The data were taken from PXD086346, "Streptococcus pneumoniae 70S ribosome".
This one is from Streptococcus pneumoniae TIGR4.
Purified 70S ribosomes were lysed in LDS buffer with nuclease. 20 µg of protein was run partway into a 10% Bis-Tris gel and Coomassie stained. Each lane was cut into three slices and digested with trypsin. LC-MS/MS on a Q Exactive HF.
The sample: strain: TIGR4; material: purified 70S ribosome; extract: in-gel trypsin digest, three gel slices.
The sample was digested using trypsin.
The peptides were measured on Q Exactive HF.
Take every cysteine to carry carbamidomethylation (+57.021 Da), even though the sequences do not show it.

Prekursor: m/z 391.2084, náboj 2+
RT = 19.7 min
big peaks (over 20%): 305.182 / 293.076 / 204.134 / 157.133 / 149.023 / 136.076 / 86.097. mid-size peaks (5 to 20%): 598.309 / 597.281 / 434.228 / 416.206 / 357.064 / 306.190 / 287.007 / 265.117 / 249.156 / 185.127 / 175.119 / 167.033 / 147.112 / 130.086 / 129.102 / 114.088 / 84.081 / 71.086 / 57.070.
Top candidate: ALYETGK 99%
Modified residues: none | Chemical formula: C35H56N8O12 | Precursor mass error: +0.6 ppm | Matched intensity: 67% | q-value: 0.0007
Peak labels:
84.081,imm K-NH3
86.097,imm L/I
129.102,y1-H2O
130.086,y1-NH3
136.076,imm Y
147.112,y1
157.133,a2
185.127,b2
204.134,y2
305.182,y3
416.206,y4-H2O
434.228,y4
597.281,y5